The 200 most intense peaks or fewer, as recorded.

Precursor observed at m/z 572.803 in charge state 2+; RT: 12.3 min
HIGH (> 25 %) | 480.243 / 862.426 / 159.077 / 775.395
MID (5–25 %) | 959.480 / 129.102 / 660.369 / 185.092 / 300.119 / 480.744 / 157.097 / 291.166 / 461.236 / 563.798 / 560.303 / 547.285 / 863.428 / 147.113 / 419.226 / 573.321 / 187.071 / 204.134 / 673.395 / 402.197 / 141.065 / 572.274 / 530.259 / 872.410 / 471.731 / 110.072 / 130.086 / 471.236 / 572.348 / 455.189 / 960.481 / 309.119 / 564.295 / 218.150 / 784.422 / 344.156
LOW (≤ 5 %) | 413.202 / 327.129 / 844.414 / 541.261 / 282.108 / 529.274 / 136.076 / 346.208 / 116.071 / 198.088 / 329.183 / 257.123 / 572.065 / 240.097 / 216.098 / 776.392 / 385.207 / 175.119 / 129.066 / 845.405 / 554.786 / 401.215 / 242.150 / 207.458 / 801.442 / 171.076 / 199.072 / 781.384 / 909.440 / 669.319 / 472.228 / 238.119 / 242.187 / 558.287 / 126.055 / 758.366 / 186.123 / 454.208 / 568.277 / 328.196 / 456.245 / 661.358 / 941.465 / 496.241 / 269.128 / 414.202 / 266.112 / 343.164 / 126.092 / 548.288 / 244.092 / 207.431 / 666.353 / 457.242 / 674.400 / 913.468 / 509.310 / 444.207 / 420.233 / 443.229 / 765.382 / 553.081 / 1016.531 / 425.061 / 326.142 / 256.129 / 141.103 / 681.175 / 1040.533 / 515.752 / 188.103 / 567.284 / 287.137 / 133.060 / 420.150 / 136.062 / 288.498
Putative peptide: QSQQLVDQAK
P(correct): 99%
Chemical formula: C47H81N15O18
Monoisotopic mass: 1143.5884 Da
Measured neutral mass: 1143.591 Da
Residues whose order the peaks leave open: none
Marked peaks: y1 at 147.113, y2 at 218.150, y3 at 346.208, y4 at 461.236, y5 at 560.303, y6 at 673.395, y7 at 801.442, y9 at 1016.531, b2 at 216.098, b3 at 344.156, y1-H2O at 129.102, y1-NH3 at 130.086, y3-NH3 at 329.183, y4-H2O at 443.229, y4-NH3 at 444.207, y6-H2O^2 at 328.196, y7-NH3 at 784.422, y8-H2O^2 at 456.245, b2-H2O at 198.088, b2-NH3 at 199.072, b3-H2O at 326.142, b3-NH3 at 327.129, b4-H2O at 454.208, b4-NH3 at 455.189, b5-H2O at 567.284, b5-NH3 at 568.277, b6-H2O at 666.353, b7-H2O at 781.384, b8-H2O at 909.440, a2 at 188.103, prec-H2O^2 at 563.798, prec-H2O^2 isotope at 564.295, y6 isotope at 674.400

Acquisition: Cleaved with trypsin. Fragment spectra were generated by HCD and measured on Q Exactive.